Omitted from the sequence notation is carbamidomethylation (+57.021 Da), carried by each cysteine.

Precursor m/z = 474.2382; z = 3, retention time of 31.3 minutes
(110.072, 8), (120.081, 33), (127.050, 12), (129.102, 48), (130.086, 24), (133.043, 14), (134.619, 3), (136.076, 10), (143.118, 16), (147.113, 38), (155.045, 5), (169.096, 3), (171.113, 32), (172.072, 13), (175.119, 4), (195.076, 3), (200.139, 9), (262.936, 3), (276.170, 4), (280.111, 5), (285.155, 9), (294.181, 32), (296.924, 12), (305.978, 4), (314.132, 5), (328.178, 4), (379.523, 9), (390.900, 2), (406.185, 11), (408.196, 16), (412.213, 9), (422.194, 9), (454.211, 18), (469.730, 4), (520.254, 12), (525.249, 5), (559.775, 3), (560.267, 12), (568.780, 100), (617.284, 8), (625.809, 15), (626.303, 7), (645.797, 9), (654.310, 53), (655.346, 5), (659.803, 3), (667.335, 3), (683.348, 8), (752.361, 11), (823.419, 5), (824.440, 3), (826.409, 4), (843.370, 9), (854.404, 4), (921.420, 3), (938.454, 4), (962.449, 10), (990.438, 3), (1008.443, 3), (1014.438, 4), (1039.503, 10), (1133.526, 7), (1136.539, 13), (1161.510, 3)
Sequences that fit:
* LGNPTDRNVCFK, 0.99
Chemical formula: C60H97N19O19S | Precursor mass error: -0.1 ppm | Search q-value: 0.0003 | Neutral mass: 1419.693 Da | Order taken from the database: N8-V9
Annotation: imm F at 120.081, y1-18 at 129.102, y1-17 at 130.086, imm C(cam) at 133.043, a2 at 143.118, y1 at 147.113, b2 at 171.113, internal GN at 172.072, y2-18 at 276.170, b3 at 285.155, y2 at 294.181, internal PTD at 314.132, y9^3 at 379.523, y6^2 at 412.213, y3 at 454.211, y7^2 at 469.730, y8^2 at 520.254, y9-18^2 at 559.775, y9-17^2 at 560.267, y9^2 at 568.780, y10-17^2 at 617.284, y10^2 at 625.809, y11-17^2 at 645.797, y11^2 at 654.310, y5 at 667.335, internal PTDRNV at 683.348, y6 at 823.419, y7-17 at 921.420, y7 at 938.454, y8 at 1039.503, y9 at 1136.539

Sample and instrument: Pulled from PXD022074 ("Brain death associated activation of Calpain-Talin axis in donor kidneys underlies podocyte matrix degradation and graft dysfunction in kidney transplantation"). Organism: Homo sapiens. Sample conditions: run type: fraction series; material: kidney cortex biopsy, pooled; fraction: gel slice 18. Enzyme: trypsin. Note that the instrument was Q Exactive HF.